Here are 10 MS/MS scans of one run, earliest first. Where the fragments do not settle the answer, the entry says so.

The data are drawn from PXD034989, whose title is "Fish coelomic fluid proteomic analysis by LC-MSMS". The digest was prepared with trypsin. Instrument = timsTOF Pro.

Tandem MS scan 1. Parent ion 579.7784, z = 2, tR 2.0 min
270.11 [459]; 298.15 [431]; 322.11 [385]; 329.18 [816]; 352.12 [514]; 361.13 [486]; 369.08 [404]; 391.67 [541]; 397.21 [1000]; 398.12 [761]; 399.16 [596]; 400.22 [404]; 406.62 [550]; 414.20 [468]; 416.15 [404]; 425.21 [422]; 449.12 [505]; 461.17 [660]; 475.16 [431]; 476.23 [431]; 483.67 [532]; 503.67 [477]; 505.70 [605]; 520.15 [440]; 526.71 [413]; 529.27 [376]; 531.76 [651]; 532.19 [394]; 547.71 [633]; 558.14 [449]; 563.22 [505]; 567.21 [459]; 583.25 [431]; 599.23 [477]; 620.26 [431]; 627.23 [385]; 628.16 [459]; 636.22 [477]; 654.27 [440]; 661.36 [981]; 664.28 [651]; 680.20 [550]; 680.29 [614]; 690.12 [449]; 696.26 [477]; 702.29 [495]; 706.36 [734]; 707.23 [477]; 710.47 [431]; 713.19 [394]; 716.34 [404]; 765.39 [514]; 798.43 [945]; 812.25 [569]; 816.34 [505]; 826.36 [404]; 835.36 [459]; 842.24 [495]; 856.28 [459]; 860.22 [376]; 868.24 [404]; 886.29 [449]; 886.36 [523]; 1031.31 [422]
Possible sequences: {"ASDSHTVQWK": 0.50}
Fragment annotation: 361.13 b4+ | 599.23 b6+ | 661.36 y5+ | 680.29 b7-H2O+ | 826.36 b8+

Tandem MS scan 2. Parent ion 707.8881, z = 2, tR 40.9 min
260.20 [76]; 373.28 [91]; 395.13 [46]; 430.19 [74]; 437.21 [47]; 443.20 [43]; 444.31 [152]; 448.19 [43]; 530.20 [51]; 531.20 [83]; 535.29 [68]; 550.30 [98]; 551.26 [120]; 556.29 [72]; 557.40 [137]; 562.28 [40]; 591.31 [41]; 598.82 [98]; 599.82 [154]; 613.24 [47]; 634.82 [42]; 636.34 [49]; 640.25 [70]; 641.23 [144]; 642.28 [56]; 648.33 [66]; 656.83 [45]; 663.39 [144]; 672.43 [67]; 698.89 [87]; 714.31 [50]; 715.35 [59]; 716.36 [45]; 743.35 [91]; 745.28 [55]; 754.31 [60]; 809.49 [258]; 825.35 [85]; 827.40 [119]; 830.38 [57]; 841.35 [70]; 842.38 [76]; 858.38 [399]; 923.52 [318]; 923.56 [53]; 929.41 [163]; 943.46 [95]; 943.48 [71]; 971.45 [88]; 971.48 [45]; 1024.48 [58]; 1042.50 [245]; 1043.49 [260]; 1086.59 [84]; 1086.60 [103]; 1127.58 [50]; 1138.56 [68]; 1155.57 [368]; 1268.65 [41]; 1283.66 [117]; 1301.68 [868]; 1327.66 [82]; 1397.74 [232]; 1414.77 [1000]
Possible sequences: {"ISQYNHDIALLK": 0.99}
Formula: C64H103N17O19 | Monoisotopic mass: 1413.7616 Da | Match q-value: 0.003
Fragment annotation: 260.20 y2+ | 373.28 y3+ | 444.31 y4+ | 535.29 y9-NH3++ | 557.40 y5+ | 598.82 y10-H2O++ | 672.43 y6+ | 698.89 precursor-H2O++ | 715.35 a6+ | 743.35 b6+ | 809.49 y7+ | 830.38 a7+ | 841.35 b7-NH3+ | 858.38 b7+ | 923.52 y8+ | 943.46 a8+ | 971.45 b8+ | 1024.48 b9-H2O+ | 1042.50 b9+ | 1043.49 b9+ isotope | 1086.60 y9+ | 1127.58 a10+ | 1138.56 b10-NH3+ | 1155.57 b10+ | 1268.65 b11+ | 1283.66 y11-H2O+ | 1301.68 y11+ | 1414.77 precursor+

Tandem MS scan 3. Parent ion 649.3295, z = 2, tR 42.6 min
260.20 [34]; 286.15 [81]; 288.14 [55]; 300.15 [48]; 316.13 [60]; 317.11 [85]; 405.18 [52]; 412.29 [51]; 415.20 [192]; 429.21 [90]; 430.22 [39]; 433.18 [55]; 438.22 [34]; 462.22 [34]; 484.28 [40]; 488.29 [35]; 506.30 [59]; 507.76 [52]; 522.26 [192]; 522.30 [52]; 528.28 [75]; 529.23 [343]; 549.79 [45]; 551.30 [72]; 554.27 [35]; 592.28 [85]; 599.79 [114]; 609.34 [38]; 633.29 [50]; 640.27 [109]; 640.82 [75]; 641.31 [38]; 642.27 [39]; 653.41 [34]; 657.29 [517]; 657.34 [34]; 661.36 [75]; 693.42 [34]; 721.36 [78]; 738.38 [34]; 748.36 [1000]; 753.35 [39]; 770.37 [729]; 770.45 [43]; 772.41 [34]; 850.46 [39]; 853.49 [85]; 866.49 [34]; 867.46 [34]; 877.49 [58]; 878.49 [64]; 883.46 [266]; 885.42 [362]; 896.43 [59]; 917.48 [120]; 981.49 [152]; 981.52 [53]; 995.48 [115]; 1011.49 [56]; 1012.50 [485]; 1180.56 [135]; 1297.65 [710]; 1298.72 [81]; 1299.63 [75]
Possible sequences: {"VWEILQGC(cam)HR": 0.95}
Formula: C57H88N18O15S | Monoisotopic mass: 1296.6397 Da | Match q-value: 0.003
Fragment annotation: 286.15 b2+ | 316.13 internal-WE | 415.20 b3+ | 429.21 internal-WEI | 528.28 b4+ | 529.23 y4+ | 599.79 y9++ | 640.27 y5-NH3+ | 640.82 precursor-NH3++ | 657.29 y5+ | 753.35 y6-NH3+ | 770.37 y6+ | 883.46 y7+ | 1012.50 y8+ | 1180.56 y9-H2O+ | 1297.65 precursor+

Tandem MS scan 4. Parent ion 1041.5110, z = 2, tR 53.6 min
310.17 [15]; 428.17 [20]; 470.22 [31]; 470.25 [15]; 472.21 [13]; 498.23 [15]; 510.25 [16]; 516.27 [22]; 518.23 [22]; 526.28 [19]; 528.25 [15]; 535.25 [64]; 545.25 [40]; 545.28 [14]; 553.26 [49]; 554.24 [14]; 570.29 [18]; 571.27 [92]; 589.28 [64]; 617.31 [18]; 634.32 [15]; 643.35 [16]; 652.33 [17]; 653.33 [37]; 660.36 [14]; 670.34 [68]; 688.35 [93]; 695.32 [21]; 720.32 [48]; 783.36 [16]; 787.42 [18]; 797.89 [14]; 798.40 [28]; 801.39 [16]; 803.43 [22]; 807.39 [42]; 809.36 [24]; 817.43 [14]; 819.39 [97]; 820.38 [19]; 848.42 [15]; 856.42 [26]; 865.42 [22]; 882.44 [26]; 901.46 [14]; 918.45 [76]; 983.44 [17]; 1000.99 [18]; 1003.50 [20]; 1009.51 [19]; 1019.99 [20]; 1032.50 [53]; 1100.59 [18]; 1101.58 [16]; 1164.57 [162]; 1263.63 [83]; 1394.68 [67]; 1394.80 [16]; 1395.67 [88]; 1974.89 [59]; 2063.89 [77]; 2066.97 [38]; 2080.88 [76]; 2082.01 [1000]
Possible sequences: {"VDATTTVMVPLM(ox)THTGTYK": 0.90}
Formula: C90H148N22O30S2 | Monoisotopic mass: 2081.0173 Da | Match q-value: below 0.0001
Fragment annotation: 310.17 y2+ | 470.22 b5-H2O+ | 571.27 b6-H2O+ | 589.28 b6+ | 660.36 a7+ | 670.34 b7-H2O+ | 688.35 b7+ | 797.89 y14++ | 807.39 y7+ | 819.39 b8+ | 848.42 y15++ | 918.45 b9+ | 1009.51 precursor-CH4SO++ | 1032.50 precursor-H2O++ | 1164.57 y10+ | 1263.63 y11+ | 1394.68 y12+ | 1395.67 y12+ isotope | 2082.01 precursor+

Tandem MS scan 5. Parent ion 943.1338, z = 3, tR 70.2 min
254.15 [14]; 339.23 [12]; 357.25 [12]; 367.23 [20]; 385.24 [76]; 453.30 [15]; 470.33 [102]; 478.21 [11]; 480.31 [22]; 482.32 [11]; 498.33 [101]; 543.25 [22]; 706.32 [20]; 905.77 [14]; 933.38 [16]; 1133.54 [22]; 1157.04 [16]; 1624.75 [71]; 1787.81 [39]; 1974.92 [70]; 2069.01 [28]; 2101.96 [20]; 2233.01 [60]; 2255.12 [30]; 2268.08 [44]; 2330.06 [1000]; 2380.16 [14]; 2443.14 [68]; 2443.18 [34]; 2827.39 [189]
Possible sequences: {"IGTLLPMQSVYPGITSHVHVQM(ox)C(cam)DK": 0.90}
Formula: C123H199N33O37S3 | Monoisotopic mass: 2826.3867 Da | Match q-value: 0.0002
Fragment annotation: 254.15 b3-H2O+ | 357.25 a4+ | 367.23 b4-H2O+ | 385.24 b4+ | 470.33 a5+ | 480.31 b5-H2O+ | 498.33 b5+ | 543.25 internal-PMQSV | 706.32 internal-PMQSVY | 933.38 y7+ | 1624.75 y14+ | 1787.81 y15+ | 2101.96 y18+ | 2233.01 y19+ | 2330.06 y20+ | 2443.14 y21+ | 2827.39 precursor+

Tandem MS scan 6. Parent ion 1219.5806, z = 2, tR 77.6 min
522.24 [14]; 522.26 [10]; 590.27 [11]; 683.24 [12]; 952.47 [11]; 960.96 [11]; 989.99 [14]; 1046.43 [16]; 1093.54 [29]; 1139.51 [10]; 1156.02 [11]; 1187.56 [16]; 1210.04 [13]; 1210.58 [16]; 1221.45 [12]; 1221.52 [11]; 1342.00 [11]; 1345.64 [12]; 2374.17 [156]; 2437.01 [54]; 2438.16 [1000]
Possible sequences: {"LAM(ox)QEFMILPIGASNFHEAM(ox)R": 0.45, "LAMQEFM(ox)ILPIGASNFHEAM(ox)R": 0.15}
The fragments leave the site open.
Fragment annotation, taking the likeliest candidate: 522.24 y4+ | 989.99 y17++ | 1093.54 b9+ | 1210.58 precursor-H2O++ | 1345.64 y12+ | 2438.16 precursor+

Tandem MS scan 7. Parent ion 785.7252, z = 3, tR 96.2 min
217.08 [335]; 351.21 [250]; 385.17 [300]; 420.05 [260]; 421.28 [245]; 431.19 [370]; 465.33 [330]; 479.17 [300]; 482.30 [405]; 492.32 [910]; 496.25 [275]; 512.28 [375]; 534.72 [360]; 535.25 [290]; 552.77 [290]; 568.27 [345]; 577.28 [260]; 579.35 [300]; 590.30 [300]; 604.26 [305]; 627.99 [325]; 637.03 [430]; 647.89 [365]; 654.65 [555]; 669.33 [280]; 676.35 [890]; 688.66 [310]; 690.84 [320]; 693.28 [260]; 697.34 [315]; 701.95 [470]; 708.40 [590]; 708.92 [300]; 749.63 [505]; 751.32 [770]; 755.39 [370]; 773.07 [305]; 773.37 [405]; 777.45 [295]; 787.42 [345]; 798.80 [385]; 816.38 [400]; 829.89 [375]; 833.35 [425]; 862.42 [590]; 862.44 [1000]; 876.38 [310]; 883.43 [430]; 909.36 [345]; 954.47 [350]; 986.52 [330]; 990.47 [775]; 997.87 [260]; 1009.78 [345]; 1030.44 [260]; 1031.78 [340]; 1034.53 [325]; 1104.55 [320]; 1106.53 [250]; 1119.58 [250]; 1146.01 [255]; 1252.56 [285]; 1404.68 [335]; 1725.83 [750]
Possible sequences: {"SEPAPLISVEEVNQWVEEATK": 0.90}
Formula: C104H163N25O37 | Monoisotopic mass: 2354.1642 Da | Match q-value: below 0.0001
Fragment annotation: 217.08 b2+ | 385.17 b4+ | 552.77 y9++ | 577.28 y5+ | 676.35 y6+ | 708.40 b7+ | 862.44 y7+ | 990.47 y8+ | 1104.55 y9+

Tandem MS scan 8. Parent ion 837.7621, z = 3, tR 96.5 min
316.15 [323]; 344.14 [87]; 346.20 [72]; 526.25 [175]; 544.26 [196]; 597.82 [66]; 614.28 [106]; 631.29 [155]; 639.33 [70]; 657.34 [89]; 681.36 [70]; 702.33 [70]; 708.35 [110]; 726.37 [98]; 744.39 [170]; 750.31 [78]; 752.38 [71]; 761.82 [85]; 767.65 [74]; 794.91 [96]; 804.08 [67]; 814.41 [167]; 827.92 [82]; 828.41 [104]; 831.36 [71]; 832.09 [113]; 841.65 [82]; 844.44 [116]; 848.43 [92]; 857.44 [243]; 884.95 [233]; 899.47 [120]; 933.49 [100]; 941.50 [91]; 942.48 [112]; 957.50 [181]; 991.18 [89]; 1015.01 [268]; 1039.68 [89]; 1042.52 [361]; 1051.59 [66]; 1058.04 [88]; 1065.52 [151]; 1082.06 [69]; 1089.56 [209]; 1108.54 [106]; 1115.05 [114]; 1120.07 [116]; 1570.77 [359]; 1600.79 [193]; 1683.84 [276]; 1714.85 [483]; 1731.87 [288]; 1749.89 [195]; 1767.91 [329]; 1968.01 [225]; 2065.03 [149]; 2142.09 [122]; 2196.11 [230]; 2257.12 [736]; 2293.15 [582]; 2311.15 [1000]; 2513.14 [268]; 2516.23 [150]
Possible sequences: none found

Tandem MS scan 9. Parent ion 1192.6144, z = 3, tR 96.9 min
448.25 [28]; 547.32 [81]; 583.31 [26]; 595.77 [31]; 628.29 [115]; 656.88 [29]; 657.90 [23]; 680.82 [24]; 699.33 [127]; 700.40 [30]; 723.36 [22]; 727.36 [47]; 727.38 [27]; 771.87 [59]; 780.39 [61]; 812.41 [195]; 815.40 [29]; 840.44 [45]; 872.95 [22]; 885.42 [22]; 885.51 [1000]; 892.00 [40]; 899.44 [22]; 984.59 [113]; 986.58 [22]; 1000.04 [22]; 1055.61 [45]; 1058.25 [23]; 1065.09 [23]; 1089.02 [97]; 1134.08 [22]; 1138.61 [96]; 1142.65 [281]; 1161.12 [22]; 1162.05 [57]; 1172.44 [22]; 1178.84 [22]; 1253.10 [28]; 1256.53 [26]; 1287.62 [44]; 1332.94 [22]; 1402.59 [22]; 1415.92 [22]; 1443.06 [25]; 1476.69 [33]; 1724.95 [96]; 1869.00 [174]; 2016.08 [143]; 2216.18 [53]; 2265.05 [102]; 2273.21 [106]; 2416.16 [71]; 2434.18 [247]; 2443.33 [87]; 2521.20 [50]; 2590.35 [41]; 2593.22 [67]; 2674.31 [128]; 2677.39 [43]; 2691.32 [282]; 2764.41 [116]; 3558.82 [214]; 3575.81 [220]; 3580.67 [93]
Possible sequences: {"QELQEALSSM(ox)GLGSLFSGPDLSGISAVPLQVSSVR": 0.99}
Formula: C154H255N41O54S | Monoisotopic mass: 3574.8189 Da | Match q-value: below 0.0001
Fragment annotation: 448.25 y4+ | 547.32 y5+ | 583.31 internal-PDLSGI | 628.29 b5+ | 656.88 y13++ | 699.33 b6+ | 700.40 y14++ | 812.41 b7+ | 885.51 y8+ | 899.44 b8+ | 984.59 y9+ | 1000.04 y20-NH3++ | 1055.61 y10+ | 1065.09 y21++ | 1142.65 y11+ | 1724.95 y17+ | 1869.00 y19+ | 2016.08 y20+ | 2216.18 y22+ | 2273.21 y23+ | 2416.16 b24-H2O+ | 2434.18 b24+ | 2443.33 y25+ | 2521.20 b25+ | 2590.35 y26+ | 2674.31 b27-NH3+ | 2677.39 y27+ | 2691.32 b27+ | 2764.41 y28+ | 3575.81 precursor+

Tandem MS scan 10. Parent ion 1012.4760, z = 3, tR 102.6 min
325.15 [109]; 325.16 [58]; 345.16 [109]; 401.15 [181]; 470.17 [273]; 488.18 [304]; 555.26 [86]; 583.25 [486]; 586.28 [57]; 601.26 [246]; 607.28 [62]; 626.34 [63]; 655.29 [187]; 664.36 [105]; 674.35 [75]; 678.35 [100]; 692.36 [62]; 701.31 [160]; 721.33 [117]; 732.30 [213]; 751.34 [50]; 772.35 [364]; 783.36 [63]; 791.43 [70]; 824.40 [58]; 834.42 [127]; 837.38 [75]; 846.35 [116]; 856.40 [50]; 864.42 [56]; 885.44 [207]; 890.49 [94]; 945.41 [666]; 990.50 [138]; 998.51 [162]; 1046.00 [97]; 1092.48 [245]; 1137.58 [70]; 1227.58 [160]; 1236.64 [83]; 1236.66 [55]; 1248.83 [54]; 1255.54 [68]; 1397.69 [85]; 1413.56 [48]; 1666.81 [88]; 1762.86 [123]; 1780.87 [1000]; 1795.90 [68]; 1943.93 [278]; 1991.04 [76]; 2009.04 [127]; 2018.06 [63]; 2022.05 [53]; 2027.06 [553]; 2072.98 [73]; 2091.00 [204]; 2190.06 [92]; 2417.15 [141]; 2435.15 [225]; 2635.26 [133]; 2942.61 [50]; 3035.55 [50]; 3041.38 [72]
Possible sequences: {"(pyro)-QSAMSIMNVFYPAGASGLNDLIADEYFK": 0.99}
Formula: C137H203N31O43S2 | Monoisotopic mass: 3034.4092 Da | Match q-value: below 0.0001
Fragment annotation: 401.15 b4+ | 470.17 b5-H2O+ | 488.18 b5+ | 583.25 b6-H2O+ | 586.28 y4+ | 601.26 b6+ | 701.31 y5+ | 732.30 b7+ | 772.35 y6+ | 846.35 b8+ | 885.44 y7+ | 945.41 b9+ | 998.51 y8+ | 1046.00 y19++ | 1092.48 b10+ | 1227.58 y10+ | 1255.54 b11+ | 1397.69 y12+ | 1666.81 y16-NH3+ | 1762.86 y17-H2O+ | 1780.87 y17+ | 1943.93 y18+ | 2072.98 y19-H2O+ | 2091.00 y19+ | 2190.06 y20+ | 2417.15 y22-H2O+ | 2435.15 y22+ | 2635.26 y24+